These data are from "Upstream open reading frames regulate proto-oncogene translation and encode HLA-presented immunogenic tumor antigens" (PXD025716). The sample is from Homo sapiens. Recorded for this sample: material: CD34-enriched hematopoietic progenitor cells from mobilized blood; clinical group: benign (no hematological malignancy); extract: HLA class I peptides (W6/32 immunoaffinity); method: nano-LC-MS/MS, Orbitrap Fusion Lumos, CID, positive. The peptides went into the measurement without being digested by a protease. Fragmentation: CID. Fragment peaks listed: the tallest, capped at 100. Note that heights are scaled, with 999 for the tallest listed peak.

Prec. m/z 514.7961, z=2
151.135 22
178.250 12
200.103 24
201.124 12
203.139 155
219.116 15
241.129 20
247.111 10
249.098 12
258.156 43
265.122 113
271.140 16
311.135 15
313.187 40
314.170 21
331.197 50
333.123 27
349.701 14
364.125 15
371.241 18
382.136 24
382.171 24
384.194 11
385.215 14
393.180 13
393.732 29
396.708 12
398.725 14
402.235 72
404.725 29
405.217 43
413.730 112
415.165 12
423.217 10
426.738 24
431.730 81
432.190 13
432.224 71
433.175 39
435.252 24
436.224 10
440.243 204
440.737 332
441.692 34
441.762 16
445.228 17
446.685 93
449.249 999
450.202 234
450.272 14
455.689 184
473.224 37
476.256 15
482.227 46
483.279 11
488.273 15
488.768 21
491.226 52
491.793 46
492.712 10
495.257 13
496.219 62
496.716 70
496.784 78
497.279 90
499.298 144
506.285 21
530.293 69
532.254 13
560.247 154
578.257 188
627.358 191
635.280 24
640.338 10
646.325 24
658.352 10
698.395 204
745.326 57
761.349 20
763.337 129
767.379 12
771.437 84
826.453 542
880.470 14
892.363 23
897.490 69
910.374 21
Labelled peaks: y2 +AL (203.139), y3 +Q (331.197), y4 +A (402.235), y5 +Q (530.293), y6 +Q (658.352), y7 +L (771.437), b2 +TR (258.156), b3 +L (371.241), b4 +Q (499.298), b5 +Q (627.358), b6 +A (698.395), b6^2 (349.701), b7 +Q (826.453), b7^2 (413.730), b8 +A (897.490), b8^2 (449.249), y3-H2O (313.187), y3-NH3 (314.170), b2-NH3 (241.129), b7-H2O^2 (404.725), b7-NH3^2 (405.217), b8-NH3 (880.470), b8-H2O^2 (440.243), b8-NH3^2 (440.737), prec-NH3^2 (506.285), QA internal (200.103), AQA internal (271.140)
Plausible peptides:
1. TRLQQAQAL (high, 99%)
Molecular formula: C43H77N15O14; Calculated monoisotopic mass: 1027.5774 Da; Precursor mass error: +0.2 ppm; Share of listed intensity explained: 59%; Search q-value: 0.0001; Source protein: Uroplakin-3b-like protein 1 (UPK3BL1, B0FP48); Taxon: Homo sapiens; Observed mass: 1027.578 Da; Order not fixed by the main ion series: T1-R2
Probable second peptide in the scan: EHDPVGQM(+15.99)V, 2+, precursor 514.23. Ions: y2 (265.122), b3 (382.136), y3 (393.180), y4 (450.202), b5 (578.257), b6 (635.280), y6 (646.325), y7 (761.349), b7 (763.337), b8 (910.374)